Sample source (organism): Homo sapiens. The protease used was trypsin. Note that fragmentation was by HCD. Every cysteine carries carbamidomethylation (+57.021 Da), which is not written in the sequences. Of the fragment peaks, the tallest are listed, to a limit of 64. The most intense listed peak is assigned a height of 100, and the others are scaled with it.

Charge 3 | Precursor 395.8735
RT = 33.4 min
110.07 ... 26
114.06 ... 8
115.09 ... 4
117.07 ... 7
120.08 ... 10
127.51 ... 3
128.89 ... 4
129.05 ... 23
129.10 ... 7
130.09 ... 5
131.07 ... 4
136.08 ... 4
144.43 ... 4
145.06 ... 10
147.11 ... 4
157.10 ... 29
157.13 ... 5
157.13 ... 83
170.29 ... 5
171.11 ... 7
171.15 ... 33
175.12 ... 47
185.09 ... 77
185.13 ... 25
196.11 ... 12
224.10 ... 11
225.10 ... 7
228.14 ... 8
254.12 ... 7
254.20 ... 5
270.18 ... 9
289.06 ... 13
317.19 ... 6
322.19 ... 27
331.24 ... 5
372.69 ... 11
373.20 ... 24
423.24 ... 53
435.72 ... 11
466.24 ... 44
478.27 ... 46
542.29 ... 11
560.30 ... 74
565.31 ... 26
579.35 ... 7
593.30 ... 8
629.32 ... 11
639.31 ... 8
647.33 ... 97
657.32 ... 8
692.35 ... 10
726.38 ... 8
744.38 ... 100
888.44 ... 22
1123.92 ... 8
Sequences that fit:
  [Acetyl]-AALGSPSHTFR (high)
Modified residues: acetylation on the N-terminus; Elemental formula: C52H80N16O16; Calculated monoisotopic mass: 1184.5938 Da; Precursor error: +4.1 ppm; Matched intensity: 68%; Bonds covered: 9 of 10; Source protein: Protein FMC1 homolog (FMC1, Q96HJ9); Position in protein: 2-12; Protein's organism: Homo sapiens; Measured neutral mass: 1184.599 Da
Peaks accounted for:
* 110.07 = imm(H)
* 114.06 = b1
* 117.07 = internal-GS-CO
* 120.08 = imm(F)
* 145.06 = internal-GS
* 157.10 = a2
* 157.13 = internal-AL-CO
* 171.11 = internal-LG
* 175.12 = y1
* 185.09 = b2
* 185.13 = internal-AL
* 270.18 = a3
* 322.19 = y2
* 372.69 = y6++
* 423.24 = y3
* 435.72 = y8-H2O++
* 542.29 = y4-H2O
* 560.30 = y4
* 629.32 = y5-H2O
* 647.33 = y5
* 726.38 = y6-H2O
* 744.38 = y6
* 888.44 = y8